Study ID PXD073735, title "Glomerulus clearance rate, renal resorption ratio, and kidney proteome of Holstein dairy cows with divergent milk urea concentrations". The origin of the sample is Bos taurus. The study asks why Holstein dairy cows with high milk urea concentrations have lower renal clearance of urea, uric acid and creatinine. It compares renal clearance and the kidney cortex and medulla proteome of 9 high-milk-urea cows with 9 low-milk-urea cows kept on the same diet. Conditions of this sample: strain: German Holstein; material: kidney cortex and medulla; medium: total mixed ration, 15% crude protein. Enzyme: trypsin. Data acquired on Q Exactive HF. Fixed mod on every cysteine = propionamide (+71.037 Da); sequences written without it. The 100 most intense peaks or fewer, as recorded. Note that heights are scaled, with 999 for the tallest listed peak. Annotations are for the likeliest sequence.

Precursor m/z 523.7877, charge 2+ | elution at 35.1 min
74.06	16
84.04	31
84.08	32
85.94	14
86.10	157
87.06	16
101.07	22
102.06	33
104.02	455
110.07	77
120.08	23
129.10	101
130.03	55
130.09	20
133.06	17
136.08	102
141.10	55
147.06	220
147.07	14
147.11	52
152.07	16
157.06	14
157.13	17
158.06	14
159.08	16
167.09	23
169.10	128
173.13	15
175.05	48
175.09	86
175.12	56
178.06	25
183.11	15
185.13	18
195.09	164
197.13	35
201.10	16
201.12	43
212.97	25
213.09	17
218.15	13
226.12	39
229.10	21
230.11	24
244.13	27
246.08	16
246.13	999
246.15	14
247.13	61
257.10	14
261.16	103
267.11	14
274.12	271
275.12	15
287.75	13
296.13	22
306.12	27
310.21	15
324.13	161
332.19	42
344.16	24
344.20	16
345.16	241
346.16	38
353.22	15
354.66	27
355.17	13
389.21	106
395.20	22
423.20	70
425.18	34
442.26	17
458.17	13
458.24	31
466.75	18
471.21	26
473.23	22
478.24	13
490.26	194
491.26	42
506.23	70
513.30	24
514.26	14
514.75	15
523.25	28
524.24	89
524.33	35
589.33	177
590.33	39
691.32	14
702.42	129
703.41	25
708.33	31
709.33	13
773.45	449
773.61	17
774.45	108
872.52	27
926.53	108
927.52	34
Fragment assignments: 74.06 T immonium, 84.08 K-NH3 immonium, 86.10 L/I immonium, 87.06 N immonium, 129.10 y1-H2O, 130.09 y1-NH3, 147.06 a1, 147.11 y1, 157.13 int AL-CO, 159.08 int TG, 173.13 int VT-CO, 183.11 int VT-H2O, 185.13 int AL, 201.12 int VT, 230.11 int TGA, 244.13 y2-NH3, 246.13 a2, 247.13 a2 M+1, 261.16 y2, 274.12 b2, 275.12 b2 M+1, 332.19 y3, 344.16 int TGAN, 345.16 b3, 389.21 y4, 458.24 b4, 473.23 y5-NH3, 490.26 y5, 491.26 y5 M+1, 589.33 y6, 590.33 y6 M+1, 702.42 y7, 773.45 y8, 774.45 y8 M+1, 872.52 y9
Proposed peptide: CVALVTGANK
Match confidence: 99%
Error: +1.7 ppm
Backbone bonds with an ion: 9 of 9
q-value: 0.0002
Measured neutral mass: 1045.561 Da
Specificity: one end was not made by the enzyme
Order not shown by the fragments: none